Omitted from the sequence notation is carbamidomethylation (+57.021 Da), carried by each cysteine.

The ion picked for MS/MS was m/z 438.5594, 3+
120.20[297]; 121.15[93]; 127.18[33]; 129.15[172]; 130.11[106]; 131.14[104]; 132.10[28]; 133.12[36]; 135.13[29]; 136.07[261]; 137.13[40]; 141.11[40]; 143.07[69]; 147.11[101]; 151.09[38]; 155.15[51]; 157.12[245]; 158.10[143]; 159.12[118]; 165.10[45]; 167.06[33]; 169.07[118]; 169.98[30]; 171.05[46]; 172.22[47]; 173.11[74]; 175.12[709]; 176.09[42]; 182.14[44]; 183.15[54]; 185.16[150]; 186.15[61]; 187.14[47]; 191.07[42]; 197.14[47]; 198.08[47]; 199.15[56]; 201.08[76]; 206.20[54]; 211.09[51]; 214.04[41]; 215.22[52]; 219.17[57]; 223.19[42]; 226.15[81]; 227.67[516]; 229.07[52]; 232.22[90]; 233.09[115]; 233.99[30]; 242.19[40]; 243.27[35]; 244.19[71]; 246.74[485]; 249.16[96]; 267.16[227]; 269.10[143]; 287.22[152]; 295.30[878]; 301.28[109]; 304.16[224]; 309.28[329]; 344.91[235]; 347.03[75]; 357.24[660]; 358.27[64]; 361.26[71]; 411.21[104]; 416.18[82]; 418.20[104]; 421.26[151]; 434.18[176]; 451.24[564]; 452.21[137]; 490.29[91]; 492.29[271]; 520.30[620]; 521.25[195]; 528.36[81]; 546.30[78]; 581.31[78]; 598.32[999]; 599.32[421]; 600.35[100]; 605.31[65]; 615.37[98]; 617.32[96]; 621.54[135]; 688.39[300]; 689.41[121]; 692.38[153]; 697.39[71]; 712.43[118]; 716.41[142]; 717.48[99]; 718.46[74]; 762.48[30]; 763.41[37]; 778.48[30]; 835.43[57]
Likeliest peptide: AERYPVFFER
Assignment confidence: 0.99
Formula: C62H88N16O16
Bond coverage: 8 of 9
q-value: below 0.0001
Taxon: Mycolicibacterium smegmatis
Peak identities:
120.20,immonium F
136.07,immonium Y
157.12,y1-H2O
173.11,a2
175.12,y1
201.08,b2
226.15,y3^2+
304.16,y2
309.28,b5^2+
357.24,b3
358.27,b3 isotope
434.18,y3-NH3
451.24,y3
452.21,y3 isotope
492.29,a4
520.30,b4
521.25,b4 isotope
581.31,y4-NH3
598.32,y4
599.32,y4 isotope
617.32,b5
697.39,y5
716.41,b6

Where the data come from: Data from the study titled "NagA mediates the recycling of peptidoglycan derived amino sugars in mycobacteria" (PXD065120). Sampled organism(s): Mycolicibacterium smegmatis. Recorded for this sample: material: whole cells; medium: Middlebrook 7H9; time: mid-exponential phase (OD600 0.8); genotype: nagA deletion mutant. Protein digestion was performed with trypsin. The spectra were recorded on Orbitrap Fusion. Fragment masses are of low resolution, good to about 0.5 m/z.